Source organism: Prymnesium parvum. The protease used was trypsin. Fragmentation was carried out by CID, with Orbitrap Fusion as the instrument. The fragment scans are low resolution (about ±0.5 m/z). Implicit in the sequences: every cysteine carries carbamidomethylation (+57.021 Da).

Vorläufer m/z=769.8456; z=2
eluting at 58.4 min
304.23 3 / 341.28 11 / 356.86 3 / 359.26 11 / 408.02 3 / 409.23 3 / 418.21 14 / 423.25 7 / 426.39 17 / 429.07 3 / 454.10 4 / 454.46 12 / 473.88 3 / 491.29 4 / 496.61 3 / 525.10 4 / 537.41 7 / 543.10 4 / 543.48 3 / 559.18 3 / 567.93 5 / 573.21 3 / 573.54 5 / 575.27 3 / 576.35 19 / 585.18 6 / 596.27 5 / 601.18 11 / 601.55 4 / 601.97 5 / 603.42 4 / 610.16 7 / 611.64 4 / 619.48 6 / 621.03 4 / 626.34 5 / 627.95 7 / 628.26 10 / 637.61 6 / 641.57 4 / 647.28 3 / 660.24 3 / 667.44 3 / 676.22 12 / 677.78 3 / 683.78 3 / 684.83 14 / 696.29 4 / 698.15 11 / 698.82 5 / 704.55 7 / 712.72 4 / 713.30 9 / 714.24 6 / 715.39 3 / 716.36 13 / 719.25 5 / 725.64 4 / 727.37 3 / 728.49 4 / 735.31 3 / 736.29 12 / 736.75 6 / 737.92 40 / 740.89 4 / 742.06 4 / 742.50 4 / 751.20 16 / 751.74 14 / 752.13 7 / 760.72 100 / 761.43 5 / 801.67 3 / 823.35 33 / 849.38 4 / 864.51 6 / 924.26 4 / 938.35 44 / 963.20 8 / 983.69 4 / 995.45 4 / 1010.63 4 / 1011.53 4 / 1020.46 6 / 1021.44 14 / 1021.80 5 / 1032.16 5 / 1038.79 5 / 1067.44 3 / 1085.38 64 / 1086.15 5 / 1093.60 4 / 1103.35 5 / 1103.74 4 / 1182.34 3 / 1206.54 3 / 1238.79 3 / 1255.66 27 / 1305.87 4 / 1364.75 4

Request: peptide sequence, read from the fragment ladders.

The 2+ precursor ion, m/z 769.8456, has neutral mass 1537.677 Da.

y ladder (C-terminus first), start = water + proton (19.018):
y2 304.23: +285.21 = a mass that would fit E + R, or V + W
y3 418.21: +113.98 = N
y5 576.35: +158.14 = a mass that would fit A + S, or G + T
y6 736.29: +159.94 = C(+57.02)
y7 823.35: +87.06 = S
y8 938.35: +115.00 = D
y9 1085.38: +147.03 = possibly F, or M(+15.99)
y11 1255.66: +170.28 = a mass that would fit A + V, or G + L/I
MH+ minus the last y ion: 283.02 = a mass that would fit P + W

Start at 1.007 (a proton) and follow the b series from the N-terminus:
b? 341.28: +340.27 = residues left unassigned
b? 454.46: +113.18 = L/I
b? 601.18: +146.72 = possibly F, or M(+15.99)
b? 716.36: +115.18 = D
b? 1020.46: +304.10 = residues left unassigned

Given the precursor mass, the b ion at 341.28 and the y ion at 1255.66 break bonds that are 57.25 apart: G
Given the precursor mass, the b ion at 1020.46 and the y ion at 576.35 break bonds that are 57.12 apart: G
Given the precursor mass, the b ion at 1020.46 and the y ion at 418.21 break bonds that are 101.02 apart: T

That gives <gap 283.02>GL<gap 146.72>DSCGTN<gap 285.21>; these steps do not settle the rest. I and L are not distinguished.

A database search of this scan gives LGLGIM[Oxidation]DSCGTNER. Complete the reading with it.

- LGL: calculated 283.190, observed 283.02
- M[Oxidation]: calculated 147.035, observed 146.72
- ER: calculated 285.144, observed 285.21
Peptide mass: 1537.686 Da (calculated).

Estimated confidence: 99%
Peak assignments: 304.23 y2, 341.28 b4, 418.21 y3, 426.39 a5, 454.46 b5, 576.35 y5, 601.18 b6, 628.26 y11++, 684.83 y12++, 713.30 y13++, 716.36 b7, 719.25 y6-NH3, 736.29 y6, 760.72 precursor-H2O++, 823.35 y7, 938.35 y8, 1020.46 b10, 1067.44 y9-H2O, 1085.38 y9, 1255.66 y11